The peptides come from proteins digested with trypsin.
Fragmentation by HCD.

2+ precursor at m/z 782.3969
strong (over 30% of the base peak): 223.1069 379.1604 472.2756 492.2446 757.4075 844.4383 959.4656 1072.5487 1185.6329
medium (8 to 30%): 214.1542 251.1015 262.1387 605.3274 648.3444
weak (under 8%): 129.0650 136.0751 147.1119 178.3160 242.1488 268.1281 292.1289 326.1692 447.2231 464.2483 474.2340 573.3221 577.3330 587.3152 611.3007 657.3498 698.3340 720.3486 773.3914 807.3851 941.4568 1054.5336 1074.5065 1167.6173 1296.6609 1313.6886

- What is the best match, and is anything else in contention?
  #1 SYQILDSPSTPLDK (confidence 0.99)

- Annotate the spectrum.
  136.0751 -> imm. Y, 147.1119 -> y1+, 214.1542 -> QI-CO internal, 223.1069 -> a2+, 242.1488 -> QI internal, 251.1015 -> b2+, 262.1387 -> y2+, 292.1289 -> YQ internal, 326.1692 -> PLD internal, 379.1604 -> b3+, 464.2483 -> a4+, 472.2756 -> y4+, 474.2340 -> b4-H2O+, 492.2446 -> b4+, 573.3221 -> y5+, 577.3330 -> a5+, 587.3152 -> b5-H2O+, 605.3274 -> b5+, 611.3007 -> PSTPLD internal, 648.3444 -> y12-H2O++, 657.3498 -> y12++, 720.3486 -> b6+, 757.4075 -> y7+, 773.3914 -> precursor-H2O++, 807.3851 -> b7+, 844.4383 -> y8+, 941.4568 -> y9-H2O+, 959.4656 -> y9+, 1054.5336 -> y10-H2O+, 1072.5487 -> y10+, 1074.5065 -> b10-H2O+, 1167.6173 -> y11-H2O+, 1185.6329 -> y11+, 1296.6609 -> y12-NH3+, 1313.6886 -> y12+

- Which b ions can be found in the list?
  b2, b3, b4, b5, b6 and b7.

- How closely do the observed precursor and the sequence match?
  The calculated m/z comes out at 782.3987, for an error of -2.3 ppm.

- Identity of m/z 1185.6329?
  m/z 1185.6329: y11+, the last 11 residues (ILDSPSTPLDK), charge 1+.